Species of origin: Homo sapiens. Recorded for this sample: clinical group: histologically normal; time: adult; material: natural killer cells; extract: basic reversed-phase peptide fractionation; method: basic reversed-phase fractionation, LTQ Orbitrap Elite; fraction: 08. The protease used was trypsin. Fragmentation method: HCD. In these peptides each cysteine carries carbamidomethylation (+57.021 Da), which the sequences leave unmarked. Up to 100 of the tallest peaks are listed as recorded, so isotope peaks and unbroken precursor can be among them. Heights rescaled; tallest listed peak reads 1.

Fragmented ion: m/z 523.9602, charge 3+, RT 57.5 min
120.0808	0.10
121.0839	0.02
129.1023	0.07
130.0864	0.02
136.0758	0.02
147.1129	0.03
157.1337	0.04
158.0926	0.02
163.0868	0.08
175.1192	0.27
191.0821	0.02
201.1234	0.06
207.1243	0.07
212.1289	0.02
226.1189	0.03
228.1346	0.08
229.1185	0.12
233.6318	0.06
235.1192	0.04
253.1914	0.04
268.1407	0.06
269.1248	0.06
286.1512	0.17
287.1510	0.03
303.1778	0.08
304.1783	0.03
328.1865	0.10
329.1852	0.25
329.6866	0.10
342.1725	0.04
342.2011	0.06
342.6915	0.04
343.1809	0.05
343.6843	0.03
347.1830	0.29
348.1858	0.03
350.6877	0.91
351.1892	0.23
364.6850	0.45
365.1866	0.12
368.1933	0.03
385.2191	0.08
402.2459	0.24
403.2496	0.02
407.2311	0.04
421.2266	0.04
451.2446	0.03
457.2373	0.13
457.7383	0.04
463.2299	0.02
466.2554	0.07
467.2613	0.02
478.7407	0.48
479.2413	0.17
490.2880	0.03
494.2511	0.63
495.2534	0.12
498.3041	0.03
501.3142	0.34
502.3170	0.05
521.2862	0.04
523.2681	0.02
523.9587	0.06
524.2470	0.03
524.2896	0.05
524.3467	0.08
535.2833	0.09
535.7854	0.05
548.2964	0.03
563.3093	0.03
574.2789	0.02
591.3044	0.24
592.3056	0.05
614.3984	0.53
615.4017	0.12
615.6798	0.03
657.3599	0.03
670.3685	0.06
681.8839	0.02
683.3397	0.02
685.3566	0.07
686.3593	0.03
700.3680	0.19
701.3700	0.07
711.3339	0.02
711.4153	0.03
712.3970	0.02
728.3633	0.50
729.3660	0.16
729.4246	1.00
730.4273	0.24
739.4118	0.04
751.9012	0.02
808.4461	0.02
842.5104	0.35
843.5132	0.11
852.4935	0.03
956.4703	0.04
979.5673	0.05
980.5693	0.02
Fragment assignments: 120.0808 = imm F; 121.0839 = imm F 13C; 158.0926 = y1-NH3+; 163.0868 = a1+; 175.1192 = y1+; 191.0821 = b1+; 201.1234 = int. ID-CO; 207.1243 = int. PH-CO; 228.1346 = int. VQ; 229.1185 = int. ID; 235.1192 = int. PH; 286.1512 = y2-NH3+; 287.1510 = b4-H2O++; 303.1778 = y2+; 304.1783 = int. RF; 328.1865 = int. DLV; 342.2011 = int. IDL; 347.1830 = b2+; 348.1858 = b2+ 13C; 364.6850 = b5++; 365.1866 = b5++ 13C; 385.2191 = y3-NH3+; 402.2459 = y3+; 403.2496 = y3+ 13C; 421.2266 = b6++; 463.2299 = int. PHID; 466.2554 = a3+; 467.2613 = a3+ 13C; 478.7407 = b7++; 479.2413 = b7++ 13C; 490.2880 = y8++; 494.2511 = b3+; 495.2534 = b3+ 13C; 501.3142 = y4+; 502.3170 = y4+ 13C; 523.9587 = precursor+++; 524.2896 = precursor+++ 13C; 535.2833 = b8++; 535.7854 = b8++ 13C; 563.3093 = a4+; 574.2789 = b4-NH3+; 591.3044 = b4+; 592.3056 = b4+ 13C; 614.3984 = y5+; 615.4017 = y5+ 13C; 681.8839 = y11-NH3++; 700.3680 = a5+; 701.3700 = a5+ 13C; 711.3339 = b5-NH3+; 711.4153 = y6-H2O+; 712.3970 = y6-NH3+; 728.3633 = b5+; 729.3660 = b5+ 13C; 729.4246 = y6+; 730.4273 = y6+ 13C; 842.5104 = y7+; 843.5132 = y7+ 13C; 956.4703 = b7+; 979.5673 = y8+; 980.5693 = y8+ 13C
Interpretation: (+43.01)-FRFPHIDLVVQR
P(correct): 99%
Modified residues: carbamylation on the N-terminus; Elemental formula: C73H112N22O17; Intensity explained: 74%; Bond coverage: 11 of 11; From protein: Protein Niban 1 (NIBAN1, Q9BZQ8); Location: 427-438; Measured neutral mass: 1568.859 Da; Order not fixed by the main ion series: none